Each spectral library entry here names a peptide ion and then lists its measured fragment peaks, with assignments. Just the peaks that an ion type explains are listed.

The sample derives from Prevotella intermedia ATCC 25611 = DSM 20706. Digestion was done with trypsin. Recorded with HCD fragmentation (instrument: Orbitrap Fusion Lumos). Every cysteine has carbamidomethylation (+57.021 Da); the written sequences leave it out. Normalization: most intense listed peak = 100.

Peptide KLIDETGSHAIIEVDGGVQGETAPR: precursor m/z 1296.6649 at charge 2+
	272.1710	17 y2
	444.2581	17 y4
	470.2986	14 b4
	639.8627	10 b12^2+
	844.4432	18 b8
	963.4856	10 b9-H2O
	971.4912	100 y10
	981.4988	23 b9
	1024.5424	9 a10
	1052.5366	38 b10
	1086.5187	31 y11
	1111.0281	10 y22-NH3^2+
	1119.5264	10 y22^2+
	1165.6199	33 b11
	1185.5848	21 y12
	1278.7029	18 b12
	1279.6976	22 b12 isotope
	1288.1573	45 p-NH3^2+
	1314.6294	39 y13
	1427.7146	54 y14
	1540.7963	37 y15
	1611.8330	44 y16
	1621.8455	13 b15
	1622.8427	22 b15 isotope
	1748.8837	14 y17
Confidence in the match: 99%